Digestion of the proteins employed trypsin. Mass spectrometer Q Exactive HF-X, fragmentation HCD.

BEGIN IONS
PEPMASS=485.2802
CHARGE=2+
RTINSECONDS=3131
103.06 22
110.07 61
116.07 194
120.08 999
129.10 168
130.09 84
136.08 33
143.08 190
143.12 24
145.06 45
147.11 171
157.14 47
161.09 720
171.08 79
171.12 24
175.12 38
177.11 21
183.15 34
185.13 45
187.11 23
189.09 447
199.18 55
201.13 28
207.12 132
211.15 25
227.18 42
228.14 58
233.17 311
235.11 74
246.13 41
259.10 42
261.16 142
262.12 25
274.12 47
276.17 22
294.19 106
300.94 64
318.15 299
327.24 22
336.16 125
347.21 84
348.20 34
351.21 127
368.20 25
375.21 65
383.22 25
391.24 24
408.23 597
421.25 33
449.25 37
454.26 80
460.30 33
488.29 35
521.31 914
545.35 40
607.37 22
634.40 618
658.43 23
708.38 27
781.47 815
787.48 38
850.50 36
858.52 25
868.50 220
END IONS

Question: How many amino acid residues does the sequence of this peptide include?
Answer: It contains 9 residues.

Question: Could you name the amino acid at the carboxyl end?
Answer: Lysine, i.e. K.

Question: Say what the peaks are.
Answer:
147.11 y1
294.19 y2
351.21 y3
408.23 y4
521.31 y5
261.16 y5(2+)
634.40 y6
781.47 y7
391.24 y7(2+)
868.50 y8
189.09 b2
336.16 b3
449.25 b4
129.10 y1-18
130.09 y1-17
276.17 y2-18
850.50 y8-18
171.08 b2-18
318.15 b3-18
161.09 a2
421.25 a4
143.12 internal IG-28
171.12 internal IG
199.18 internal II-28
207.12 internal SF-28
227.18 internal II
228.14 internal IGG
235.11 internal SF
262.12 internal GGF
348.20 internal SFI
375.21 internal IGGF
120.08 immonium F

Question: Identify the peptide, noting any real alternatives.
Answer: TSFIIGGFK (almost certain, 99%)

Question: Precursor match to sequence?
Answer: m/z calculated: 485.2738. Resulting error: +13.1 ppm.